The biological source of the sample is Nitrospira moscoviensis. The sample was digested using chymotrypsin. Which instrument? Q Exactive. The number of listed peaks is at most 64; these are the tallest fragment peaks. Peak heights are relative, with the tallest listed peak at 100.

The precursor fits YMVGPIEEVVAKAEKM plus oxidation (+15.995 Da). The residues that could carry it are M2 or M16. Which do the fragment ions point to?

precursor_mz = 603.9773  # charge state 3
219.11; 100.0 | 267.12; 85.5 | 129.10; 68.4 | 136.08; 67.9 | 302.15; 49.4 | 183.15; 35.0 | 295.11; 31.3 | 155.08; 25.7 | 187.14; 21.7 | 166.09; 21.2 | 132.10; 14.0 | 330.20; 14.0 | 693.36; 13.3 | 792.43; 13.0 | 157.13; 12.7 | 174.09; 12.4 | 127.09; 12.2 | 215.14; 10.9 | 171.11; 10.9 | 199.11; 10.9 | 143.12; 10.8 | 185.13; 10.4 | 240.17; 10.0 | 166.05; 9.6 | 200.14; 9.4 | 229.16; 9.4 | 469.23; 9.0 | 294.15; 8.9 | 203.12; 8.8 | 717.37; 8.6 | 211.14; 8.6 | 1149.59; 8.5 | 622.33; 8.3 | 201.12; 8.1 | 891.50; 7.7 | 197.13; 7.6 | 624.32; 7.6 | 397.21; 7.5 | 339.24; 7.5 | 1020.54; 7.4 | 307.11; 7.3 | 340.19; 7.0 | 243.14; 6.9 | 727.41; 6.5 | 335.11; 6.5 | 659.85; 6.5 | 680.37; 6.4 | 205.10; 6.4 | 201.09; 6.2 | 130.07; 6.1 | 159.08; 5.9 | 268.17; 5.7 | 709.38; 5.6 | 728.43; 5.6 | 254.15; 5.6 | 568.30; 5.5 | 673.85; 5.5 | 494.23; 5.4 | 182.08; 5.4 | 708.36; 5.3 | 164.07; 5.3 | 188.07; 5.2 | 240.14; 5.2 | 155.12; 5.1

M16 is the modified position, so the peptide reads YMVGPIEEVVAKAEKM[Oxidation]. When tested against y1 at 166.05, b2 at 295.11 and y7 at 792.43, the placement at M16 holds and the placement at M2 does not.

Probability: 0.99
Annotated peaks: {"166.05": "y1", "294.15": "y2", "494.23": "y4", "622.33": "y5", "693.36": "y6", "792.43": "y7", "891.50": "y8", "1020.54": "y9", "1149.59": "y10", "680.37": "y12^2+", "295.11": "b2", "728.43": "y7-64", "267.12": "a2", "254.15": "internal-VGP", "268.17": "internal-GPI", "340.19": "internal-PIE", "397.21": "internal-GPIE", "469.23": "internal-PIEE", "568.30": "internal-PIEEV", "136.08": "immonium Y"}